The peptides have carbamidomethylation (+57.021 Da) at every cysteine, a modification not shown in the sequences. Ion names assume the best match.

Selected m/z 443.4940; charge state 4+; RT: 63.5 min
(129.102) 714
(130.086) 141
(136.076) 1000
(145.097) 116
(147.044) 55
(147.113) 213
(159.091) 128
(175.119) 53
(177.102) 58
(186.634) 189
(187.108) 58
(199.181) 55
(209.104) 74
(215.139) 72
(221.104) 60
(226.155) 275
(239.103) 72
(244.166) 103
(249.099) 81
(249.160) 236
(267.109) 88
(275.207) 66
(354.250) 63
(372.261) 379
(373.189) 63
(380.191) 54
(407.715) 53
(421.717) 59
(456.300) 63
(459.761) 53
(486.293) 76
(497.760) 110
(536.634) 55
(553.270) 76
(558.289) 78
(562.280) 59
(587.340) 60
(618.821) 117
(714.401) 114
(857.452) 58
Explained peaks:
- y1, 147.113
- y2, 275.207
- y3, 372.261
- y3++, 186.634
- y13+++, 536.634
- b6++, 421.717
- y1-H2O, 129.102
- y1-NH3, 130.086
- y3-H2O, 354.250
- a2, 249.160
- int. PK, 226.155
- int. EH-H2O, 249.099
- int. EH, 267.109
- int. LEH, 380.191
- imm Y, 136.076
- imm W, 159.091
Top candidate: YLEHWLNLSKDPKK (90%)
Share of listed intensity explained: 68%
Backbone bonds with an ion: 5 of 13
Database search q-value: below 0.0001
Protein: phosphoenolpyruvate carboxykinase (GTP) (NEMVEDRAFT_v1g166166, A7S416)
Position in protein: 485-498
Taxon: Nematostella vectensis
Observed mass: 1769.947 Da

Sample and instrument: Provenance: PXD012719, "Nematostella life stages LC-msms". The specimen is from Nematostella vectensis. Proteolysis: trypsin. Fragment spectra were generated by HCD and measured on Q Exactive.